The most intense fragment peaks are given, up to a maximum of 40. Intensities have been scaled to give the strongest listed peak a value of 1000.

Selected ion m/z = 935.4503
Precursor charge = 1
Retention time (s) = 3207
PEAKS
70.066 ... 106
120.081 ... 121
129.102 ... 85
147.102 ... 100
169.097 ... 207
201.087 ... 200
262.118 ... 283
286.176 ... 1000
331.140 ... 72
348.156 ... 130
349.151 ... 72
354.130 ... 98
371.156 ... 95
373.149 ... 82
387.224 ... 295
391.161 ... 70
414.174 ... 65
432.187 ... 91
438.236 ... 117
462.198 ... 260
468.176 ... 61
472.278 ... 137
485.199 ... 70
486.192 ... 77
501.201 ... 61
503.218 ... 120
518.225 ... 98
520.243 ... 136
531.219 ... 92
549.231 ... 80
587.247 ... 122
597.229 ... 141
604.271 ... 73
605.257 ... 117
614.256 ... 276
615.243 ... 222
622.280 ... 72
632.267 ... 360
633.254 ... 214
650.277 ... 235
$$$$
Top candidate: AEFNSTPAV
Match confidence: 99%
Modifications: none; Molecular formula: C41H62N10O15; Monoisotopic mass: 934.4396 Da; Precursor error: +3.6 ppm; Intensity explained: 63%; Backbone bonds with an ion: 5 of 8; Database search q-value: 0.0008; Protein match: Nardilysin (NRDC, O43847); Position in protein: 782-790; Protein's organism: Homo sapiens; Neutral mass: 934.443 Da; Stretches of unproven order: A1-E2, P7-V9
Assigned peaks: y(3) = 286.176, y(4) = 387.224, b(2) = 201.087, b(3) = 348.156, b(4) = 462.198, b(5) = 549.231, b(6) = 650.277, b(5)-H2O = 531.219, b(6)-H2O = 632.267, b(6)-NH3 = 633.254, a(6) = 622.280, int PA = 169.097, int FN = 262.118, int FNS-H2O = 331.140, int FNS = 349.151, int EFN-H2O = 373.149, int EFN = 391.161, immonium P = 70.066, immonium F = 120.081

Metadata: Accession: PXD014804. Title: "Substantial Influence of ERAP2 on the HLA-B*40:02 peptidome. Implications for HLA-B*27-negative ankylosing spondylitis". Species of origin: Homo sapiens. The sample: strain: HMy2.C1R transfected with HLA-B*40:02; material: B lymphoblastoid cells; extract: HLA class I-bound peptides (W6/32 immunoaffinity, acid elution). Data were acquired on peptides that had not been treated with a protease. Instrument: Q Exactive, HCD.